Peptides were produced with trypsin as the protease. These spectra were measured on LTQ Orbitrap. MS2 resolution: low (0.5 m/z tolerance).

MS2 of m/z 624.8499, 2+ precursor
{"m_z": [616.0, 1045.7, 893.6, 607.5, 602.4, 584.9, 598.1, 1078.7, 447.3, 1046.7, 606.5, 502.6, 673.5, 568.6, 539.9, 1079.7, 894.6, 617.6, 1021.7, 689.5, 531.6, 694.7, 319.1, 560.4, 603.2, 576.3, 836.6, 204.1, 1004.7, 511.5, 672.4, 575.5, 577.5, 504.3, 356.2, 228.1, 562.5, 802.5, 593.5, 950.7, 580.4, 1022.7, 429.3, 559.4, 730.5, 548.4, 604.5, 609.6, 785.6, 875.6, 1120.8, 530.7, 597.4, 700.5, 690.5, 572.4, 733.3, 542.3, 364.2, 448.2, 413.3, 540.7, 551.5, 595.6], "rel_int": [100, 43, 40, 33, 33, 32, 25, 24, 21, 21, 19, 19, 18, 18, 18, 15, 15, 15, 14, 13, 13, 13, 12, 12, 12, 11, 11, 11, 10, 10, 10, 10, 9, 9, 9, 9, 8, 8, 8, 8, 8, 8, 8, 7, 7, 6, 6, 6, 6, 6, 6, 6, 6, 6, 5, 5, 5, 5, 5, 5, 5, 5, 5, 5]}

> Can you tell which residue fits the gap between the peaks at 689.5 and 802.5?
That is a gap of 113.0, so it matches leucine or isoleucine (L/I) (residue mass 113.1).

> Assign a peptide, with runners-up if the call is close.
[Carbamidomethyl]-IGQGYLIKDGK [0.90]

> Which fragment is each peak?
* 616.0 = precursor-18^2
* 1045.7 = b9
* 893.6 = y8
* 1078.7 = y10
* 447.3 = y4
* 1046.7 = b9 iso1
* 673.5 = y6
* 539.9 = y10^2
* 1079.7 = y10 iso1
* 894.6 = y8 iso1
* 1021.7 = y9
* 689.5 = b6
* 319.1 = y3
* 560.4 = y5
* 576.3 = b5
* 836.6 = y7
* 1004.7 = y9-17
* 511.5 = y9^2
* 672.4 = b6-17
* 356.2 = b3
* 228.1 = b2
* 802.5 = b7
* 1022.7 = y9 iso1
* 429.3 = y4-18
* 559.4 = b5-17
* 548.4 = a5
* 785.6 = b7-17
* 875.6 = y8-18
* 690.5 = b6 iso1
* 448.2 = y4 iso1
* 413.3 = b4

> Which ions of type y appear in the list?
y3, y4, y5, y6, y7, y8, y9 and y10.

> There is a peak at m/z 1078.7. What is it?
Identity of m/z 1078.7: y10 - the last 10 residues (GQGYLIKDGK), charge 1+.